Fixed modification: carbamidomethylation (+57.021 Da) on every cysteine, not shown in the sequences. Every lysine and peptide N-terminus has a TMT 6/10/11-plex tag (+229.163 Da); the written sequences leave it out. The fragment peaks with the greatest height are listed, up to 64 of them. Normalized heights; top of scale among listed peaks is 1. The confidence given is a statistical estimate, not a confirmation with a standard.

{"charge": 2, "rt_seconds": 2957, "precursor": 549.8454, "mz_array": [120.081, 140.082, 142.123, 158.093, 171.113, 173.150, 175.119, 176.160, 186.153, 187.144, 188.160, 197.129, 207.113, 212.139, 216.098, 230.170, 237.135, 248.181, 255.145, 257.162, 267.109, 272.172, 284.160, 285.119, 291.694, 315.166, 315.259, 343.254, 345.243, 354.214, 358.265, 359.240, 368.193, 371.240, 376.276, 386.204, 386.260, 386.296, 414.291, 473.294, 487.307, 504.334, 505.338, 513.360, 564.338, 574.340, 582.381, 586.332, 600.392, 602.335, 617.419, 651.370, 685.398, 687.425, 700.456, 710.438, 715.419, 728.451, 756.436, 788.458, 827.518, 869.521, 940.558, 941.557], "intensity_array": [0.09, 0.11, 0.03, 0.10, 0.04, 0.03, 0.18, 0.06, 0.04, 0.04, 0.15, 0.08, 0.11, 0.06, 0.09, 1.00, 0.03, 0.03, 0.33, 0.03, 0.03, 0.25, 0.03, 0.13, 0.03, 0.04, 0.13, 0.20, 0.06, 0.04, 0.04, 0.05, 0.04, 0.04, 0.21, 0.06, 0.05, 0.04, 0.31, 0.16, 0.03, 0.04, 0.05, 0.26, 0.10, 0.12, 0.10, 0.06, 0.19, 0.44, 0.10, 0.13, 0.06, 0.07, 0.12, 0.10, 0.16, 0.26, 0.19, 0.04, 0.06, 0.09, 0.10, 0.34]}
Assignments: intact tag 230.170, y2-NH3+ 255.145, b2+ 414.291, b3+ 513.360, b5+ 728.451, y2+ 272.172, b1+ 343.254, y7+ 756.436, b4+ 600.392, y1+ 175.119, a1+ 315.259, a5+ 700.456, b4-H2O+ 582.381, y1-NH3+ 158.093, b5-H2O+ 710.438, y6+ 685.398, int. AVSQ 386.204, y5+ 586.332, b6+ 827.518, a2+ 386.296, int. VSQ 315.166, y3-NH3+ 354.214, y3+ 371.240
Putative IDs:
1. LAVSQVPR: 99%
Modifications: only the fixed ones
Calculated mass: 1097.6760 Da
Precursor mass error: +0.2 ppm
Intensity explained: 53%
Cleavages seen: 7 of 7
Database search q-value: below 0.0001
Order not shown by the fragments: none

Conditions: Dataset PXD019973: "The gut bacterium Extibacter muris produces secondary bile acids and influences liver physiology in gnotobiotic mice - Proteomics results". The origin of the sample is Mus musculus. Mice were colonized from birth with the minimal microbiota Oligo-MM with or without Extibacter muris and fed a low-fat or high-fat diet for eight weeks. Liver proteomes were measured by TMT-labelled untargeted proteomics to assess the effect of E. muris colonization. Digested with trypsin. What were the spectra measured on? Q Exactive HF.